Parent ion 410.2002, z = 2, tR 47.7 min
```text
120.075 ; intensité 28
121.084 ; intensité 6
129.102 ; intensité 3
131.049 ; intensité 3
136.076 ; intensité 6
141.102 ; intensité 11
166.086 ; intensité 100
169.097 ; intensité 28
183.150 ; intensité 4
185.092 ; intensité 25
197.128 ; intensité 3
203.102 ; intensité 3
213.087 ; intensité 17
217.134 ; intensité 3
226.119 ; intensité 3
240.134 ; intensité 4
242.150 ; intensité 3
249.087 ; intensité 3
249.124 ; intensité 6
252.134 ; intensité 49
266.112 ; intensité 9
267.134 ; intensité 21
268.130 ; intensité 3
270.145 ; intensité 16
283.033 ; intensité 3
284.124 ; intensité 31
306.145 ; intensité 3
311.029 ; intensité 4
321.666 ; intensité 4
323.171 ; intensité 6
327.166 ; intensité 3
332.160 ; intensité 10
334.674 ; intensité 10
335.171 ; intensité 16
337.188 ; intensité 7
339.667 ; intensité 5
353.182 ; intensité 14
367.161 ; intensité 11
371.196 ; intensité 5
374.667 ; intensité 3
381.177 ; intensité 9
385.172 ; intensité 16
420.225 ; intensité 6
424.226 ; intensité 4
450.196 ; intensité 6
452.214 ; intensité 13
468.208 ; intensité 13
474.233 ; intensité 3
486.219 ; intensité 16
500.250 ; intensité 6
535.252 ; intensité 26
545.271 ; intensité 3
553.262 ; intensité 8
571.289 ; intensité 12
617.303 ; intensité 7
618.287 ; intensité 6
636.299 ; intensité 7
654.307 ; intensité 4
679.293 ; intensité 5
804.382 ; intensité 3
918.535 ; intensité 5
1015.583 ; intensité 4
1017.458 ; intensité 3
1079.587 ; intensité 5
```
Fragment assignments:
141.102 → int PA-CO
166.086 → y1
169.097 → int PA
185.092 → a2
203.102 → int TT
213.087 → b2
240.134 → int APA
249.124 → y2-H2O
252.134 → int PAT-H2O
266.112 → b3-H2O
267.134 → y2
270.145 → int PAT
284.124 → b3
337.188 → int PAPA
353.182 → a4
371.196 → int PATT
381.177 → b4
452.214 → b5
535.252 → b6-H2O
553.262 → b6
636.299 → b7-H2O
654.307 → b7
Candidate: DPAPATTF
Confidence in the match: firm, 99%
Modified residues: none
Theoretical neutral mass: 818.3810 Da
Error: +5.9 ppm
Explained intensity: 61%
Bonds covered: 6 of 7
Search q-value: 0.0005
Protein: ATP synthase F(1) complex subunit beta, mitochondrial (ATP5F1B, P06576)
Location: 369-376
Residues the ladder does not order: D1-P2

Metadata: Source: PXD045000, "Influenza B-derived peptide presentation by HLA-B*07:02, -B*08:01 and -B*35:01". The sample was prepared from Homo sapiens. Sample conditions: strain: C1R.B*35:01; material: B-lymphoblastoid cells; genotype: transfected with HLA-B*35:01; treatment: uninfected; extract: HLA class I peptides immunopurified with W6/32 antibody; fraction: pool 2. Enzyme: none (no digestion step). Instrument: Q Exactive.